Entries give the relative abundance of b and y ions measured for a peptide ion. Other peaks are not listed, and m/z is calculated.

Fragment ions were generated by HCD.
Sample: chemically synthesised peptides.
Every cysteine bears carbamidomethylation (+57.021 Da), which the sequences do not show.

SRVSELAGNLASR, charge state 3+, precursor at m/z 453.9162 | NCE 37
175.1190 210 y_1
244.1404 70 b_2
262.1510 180 y_2
333.1881 490 y_3
343.2088 30 b_3
430.2408 100 b_4
446.2722 230 y_4
514.2802 10 b_10++
559.2834 999 b_5
617.3365 470 y_6
672.3675 420 b_6
688.3737 200 y_7
743.4046 60 b_7
800.4261 90 b_8
914.4690 110 b_9

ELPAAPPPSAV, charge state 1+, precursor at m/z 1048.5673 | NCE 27
340.1867 10 b_3
373.2082 30 y_4
470.2609 130 y_5
482.2609 20 b_5
567.3137 999 y_6
579.3137 30 b_6
638.3508 40 y_7
806.4407 40 y_9

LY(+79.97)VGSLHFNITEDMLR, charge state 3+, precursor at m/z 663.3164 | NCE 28
175.1190 160 y_1
357.1210 789 b_2
419.2435 70 y_3
425.6966 180 b_7++
456.1894 60 b_3
556.2523 70 b_9++
638.3112 190 y_10++
663.3130 999 y_5
764.3607 250 y_6
766.8799 370 y_13++
816.4141 769 y_14++
877.4448 90 y_7
937.9290 290 y_15++
991.4877 240 y_8
1138.5562 190 y_9

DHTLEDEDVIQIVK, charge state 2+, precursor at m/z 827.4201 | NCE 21
147.1128 120 y_1
246.1812 210 y_2
253.0931 999 b_2
354.1408 460 b_3
359.2653 120 y_3
467.2249 280 b_4
487.3239 230 y_4
527.7198 20 b_9++
584.2618 60 b_10++
596.2675 300 b_5
600.4079 120 y_5
648.2911 140 b_11++
699.4763 110 y_6
701.3772 20 y_12++
704.8332 200 b_12++
711.2944 160 b_6
754.3674 140 b_13++
769.9067 460 y_13++
814.5033 100 y_7
840.3370 70 b_7
943.5459 190 y_8
955.3640 90 b_8
1054.4324 160 b_9
1058.5729 400 y_9
1167.5165 160 b_10
1187.6154 549 y_10
1295.5750 160 b_11
1300.6995 460 y_11
1401.7472 809 y_12
1408.6591 160 b_12
1507.7275 110 b_13

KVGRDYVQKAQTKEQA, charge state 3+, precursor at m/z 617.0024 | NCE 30
218.1135 428 y_2
409.7296 285 b_7++
452.2484 285 y_8++
473.7589 571 b_8++
475.2511 143 y_4
537.8063 999 b_9++
556.3202 285 b_5
573.3250 999 b_10++
576.2988 571 y_5
637.3542 285 b_11++
687.8781 428 b_12++
704.3574 428 y_6
751.9255 428 b_13++
775.3945 999 y_7
811.4183 428 y_14++
816.4468 571 b_14++
818.4519 428 b_7
860.9525 428 y_15++
903.4894 285 y_8
946.5105 714 b_8

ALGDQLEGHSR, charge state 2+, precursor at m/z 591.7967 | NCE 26
175.1190 80 y_1
185.1284 290 b_2
242.1499 60 b_3
262.1510 140 y_2
357.1768 140 b_4
399.2099 70 y_3
413.7119 120 y_7++
456.2314 370 y_4
471.2254 150 y_8++
485.2354 100 b_5
499.7361 999 y_9++
556.2782 340 y_10++
585.2739 509 y_5
598.3195 90 b_6
698.3580 360 y_6
727.3621 60 b_7
826.4166 230 y_7
921.4424 70 b_9
941.4435 90 y_8
998.4650 709 y_9
1008.4745 40 b_10

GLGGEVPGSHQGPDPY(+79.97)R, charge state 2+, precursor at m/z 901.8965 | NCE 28
175.1190 40 y_1
285.1557 10 b_4
414.1983 110 b_5
513.2667 180 b_6
515.2014 789 y_3
610.3195 10 b_7
645.7668 909 y_11++
695.3010 210 y_12++
727.2811 60 y_5
754.3730 30 b_9
784.3026 200 y_6
788.3330 60 y_14++
816.8438 160 y_15++
873.3858 30 y_16++
891.4319 70 b_10
912.3611 10 y_7
1019.4905 100 b_11
1049.4200 80 y_8
1076.5120 50 b_12
1136.4520 40 y_9
1193.4735 80 y_10
1288.5917 390 b_14
1290.5262 999 y_11
1389.5947 30 y_12
1628.6741 10 b_16
1632.6802 10 y_15

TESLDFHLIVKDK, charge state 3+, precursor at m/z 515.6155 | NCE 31
147.1128 295 y_1
231.0975 551 b_2
262.1397 256 y_2
318.1296 77 b_3
390.2347 141 y_3
426.7687 115 y_7++
489.3031 141 y_4
500.3029 179 y_8++
557.8164 282 y_9++
602.3872 218 y_5
614.3585 166 y_10++
657.8745 999 y_11++
715.4713 282 y_6
722.3958 77 y_12++
852.5302 218 y_7
999.5986 77 y_8
1114.6255 77 y_9

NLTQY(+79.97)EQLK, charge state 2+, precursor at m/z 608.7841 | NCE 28
147.1128 130 y_1
228.1343 999 b_2
260.1969 60 y_2
329.1819 90 b_3
388.2554 40 y_3
444.6968 70 y_6++
495.2206 330 y_7++
517.2980 90 y_4
551.7626 70 y_8++
760.3277 470 y_5
888.3863 440 y_6
1102.5181 20 y_8

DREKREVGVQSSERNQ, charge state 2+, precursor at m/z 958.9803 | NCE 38
147.0764 46 y_1
261.1194 70 y_2
272.1353 186 b_2
401.1779 139 b_3
417.2205 325 y_3
633.2951 70 y_5
685.3740 70 b_5
686.3524 70 b_12++
694.8475 70 y_12++
720.3271 70 y_6
750.8737 116 b_13++
758.8950 325 y_13++
814.4166 116 b_6
823.4163 209 y_14++
828.9243 325 b_14++
848.3857 70 y_7
885.9457 279 b_15++
901.4668 999 y_15++
1004.4756 209 y_9
1103.5439 163 y_10
1232.5865 139 y_11

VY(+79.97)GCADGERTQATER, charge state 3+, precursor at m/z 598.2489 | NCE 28
175.1190 30 y_1
343.1053 210 b_2
400.1268 30 b_3
431.2305 30 y_7++
476.2463 20 y_4
524.2625 290 y_9++
560.1575 20 b_4
581.7760 80 y_10++
617.2946 160 y_11++
697.3099 100 y_12++
725.8206 999 y_13++
746.2215 20 b_6
847.3354 679 y_14++

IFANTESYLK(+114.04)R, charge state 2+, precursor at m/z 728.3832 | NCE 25
175.1190 200 y_1
261.1598 759 b_2
332.1969 270 b_3
417.2568 180 y_2
446.2398 150 b_4
505.7669 80 y_7++
530.3409 160 y_3
547.2875 80 b_5
562.7884 130 y_8++
598.3069 699 y_9++
671.8411 589 y_10++
676.3301 70 b_6
693.4042 240 y_4
780.4363 689 y_5
909.4789 659 y_6
926.4254 30 b_8
1010.5266 529 y_7
1039.5095 40 b_9
1124.5695 639 y_8
1195.6066 999 y_9
1281.6473 70 b_10
1342.6750 90 y_10

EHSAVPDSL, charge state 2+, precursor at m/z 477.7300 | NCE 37
110.0706 170 immonium H
132.1019 659 y_1
219.1339 521 y_2
267.1088 999 b_2
334.1609 32 y_3
354.1408 468 b_3
413.2087 191 y_8++
425.1779 850 b_4
431.2137 149 y_4
524.2463 755 b_5
736.3260 32 b_7

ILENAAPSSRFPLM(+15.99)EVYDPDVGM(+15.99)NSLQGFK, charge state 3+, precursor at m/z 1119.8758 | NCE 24
147.1128 79 y_1
227.1754 237 b_2
351.2027 184 y_3
356.2180 158 b_3
470.2609 79 b_4
479.2613 131 y_4
499.2422 342 y_9++
541.2980 368 b_5
592.3453 53 y_5
612.3351 631 b_6
654.8163 841 y_12++
712.3297 263 y_13++
772.4005 105 b_14++
793.4203 79 y_7
836.9218 210 b_15++
886.4560 315 b_16++
940.4557 79 y_8
967.9877 131 b_17++
981.4346 53 y_17++
997.4772 500 y_9
1025.5011 342 b_18++
1039.5531 105 b_10
1074.0275 53 b_19++
1096.5455 289 y_10
1131.5410 105 b_20++
1186.6215 210 b_11
1211.5725 105 y_11
1308.6252 999 y_12
1373.6462 841 y_24++
1396.7583 53 b_13
1409.1648 210 y_25++
1423.6522 421 y_13
1444.6833 131 y_26++
1543.7937 53 b_14
1586.7156 368 y_14
1771.9048 53 b_16